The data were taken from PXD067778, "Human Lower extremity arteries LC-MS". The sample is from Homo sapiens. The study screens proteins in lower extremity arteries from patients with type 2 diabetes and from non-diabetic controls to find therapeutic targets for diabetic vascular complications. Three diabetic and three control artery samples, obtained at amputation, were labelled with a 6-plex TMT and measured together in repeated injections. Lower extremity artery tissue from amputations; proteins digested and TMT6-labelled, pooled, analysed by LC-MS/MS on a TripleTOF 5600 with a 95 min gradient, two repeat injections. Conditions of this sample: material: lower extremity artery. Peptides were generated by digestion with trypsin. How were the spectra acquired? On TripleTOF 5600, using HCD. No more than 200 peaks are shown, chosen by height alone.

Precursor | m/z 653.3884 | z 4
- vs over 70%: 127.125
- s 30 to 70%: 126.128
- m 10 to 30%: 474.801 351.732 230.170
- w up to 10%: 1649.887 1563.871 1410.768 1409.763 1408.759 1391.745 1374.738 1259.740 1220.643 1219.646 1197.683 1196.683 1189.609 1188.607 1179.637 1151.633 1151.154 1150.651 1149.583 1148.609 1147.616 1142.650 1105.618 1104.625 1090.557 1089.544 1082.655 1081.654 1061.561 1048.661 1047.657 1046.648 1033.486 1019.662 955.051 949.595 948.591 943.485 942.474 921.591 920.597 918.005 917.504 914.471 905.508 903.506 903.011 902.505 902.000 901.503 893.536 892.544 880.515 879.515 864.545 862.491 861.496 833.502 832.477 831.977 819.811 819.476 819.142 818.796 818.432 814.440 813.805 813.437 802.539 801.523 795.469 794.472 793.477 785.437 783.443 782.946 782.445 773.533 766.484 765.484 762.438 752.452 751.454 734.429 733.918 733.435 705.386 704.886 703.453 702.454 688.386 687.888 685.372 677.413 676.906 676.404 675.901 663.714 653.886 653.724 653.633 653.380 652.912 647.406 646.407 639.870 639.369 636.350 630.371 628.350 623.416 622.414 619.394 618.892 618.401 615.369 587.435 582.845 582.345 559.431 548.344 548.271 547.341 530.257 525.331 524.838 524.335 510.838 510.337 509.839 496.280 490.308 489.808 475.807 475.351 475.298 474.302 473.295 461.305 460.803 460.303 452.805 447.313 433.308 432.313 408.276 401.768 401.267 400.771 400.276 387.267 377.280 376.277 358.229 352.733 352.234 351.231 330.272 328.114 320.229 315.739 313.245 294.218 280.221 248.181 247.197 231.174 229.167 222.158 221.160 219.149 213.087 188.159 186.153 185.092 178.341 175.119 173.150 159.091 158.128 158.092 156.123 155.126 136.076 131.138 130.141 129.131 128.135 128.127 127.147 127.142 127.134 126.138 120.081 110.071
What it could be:
1. [+229.1629]-K[+229.1629]DVFVPDDK[+229.1629]QEFVK[+229.1629] | very strong, 99%
Molecular formula: C110[13C]16H200N22[15N]4O32
Error: +0.2 ppm
Share of listed intensity explained: 68%
Protein match: Myosin-7 (MYH7, P12883)
Observed mass: 2609.524 Da
Ion assignments:
120.081 F immonium
126.128 reporter ion
127.125 reporter ion
127.134 reporter ion
128.127 reporter ion
128.135 reporter ion
129.131 reporter ion
130.141 reporter ion
131.138 reporter ion
185.092 int(PD-CO)
213.087 int(PD)
230.170 intact tag
231.174 intact tag iso1
294.218 b1++
328.114 int(PDD)
351.732 b2++
352.234 b2++ iso1
352.733 b2++ iso2
376.277 y1+
377.280 y1+ iso1
401.267 b3++
401.768 b3++ iso1
473.295 int(DK[+229.1629])
474.801 b4++
475.298 b4++ iso1
524.335 b5++
524.838 b5++ iso1
559.431 a1+
587.435 b1+
615.369 int(K[+229.1629]QE)
618.892 y6++
619.394 y6++ iso1
622.414 y3+
623.416 y3+ iso1
630.371 b7++
663.714 b11+++
676.404 y7++
676.906 y7++ iso1
677.413 y7++ iso2
685.372 int(PDDK[+229.1629])
687.888 b8++
688.386 b8++ iso1
702.454 b2+
703.453 b2+ iso1
733.918 y8++
734.429 y4-NH3+
751.454 y4+
752.452 y4+ iso1
762.438 int(K[+229.1629]QEF)
773.533 a3+
782.445 y9++
782.946 y9++ iso1
783.443 y9++ iso2
801.523 b3+
813.437 int(PDDK[+229.1629]Q)
814.440 int(PDDK[+229.1629]Q) iso1
831.977 y10++
832.477 y10++ iso1
861.496 y5-H2O+
862.491 y5-NH3+
879.515 y5+
880.515 y5+ iso1
905.508 y11++
920.597 a4+
942.474 int(PDDK[+229.1629]QE)
943.485 int(PDDK[+229.1629]QE) iso1
948.591 b4+
949.595 b4+ iso1
955.051 y12++
1019.662 a5+
1047.657 b5+
1048.661 b5+ iso1
1259.740 b7+
1563.871 y9+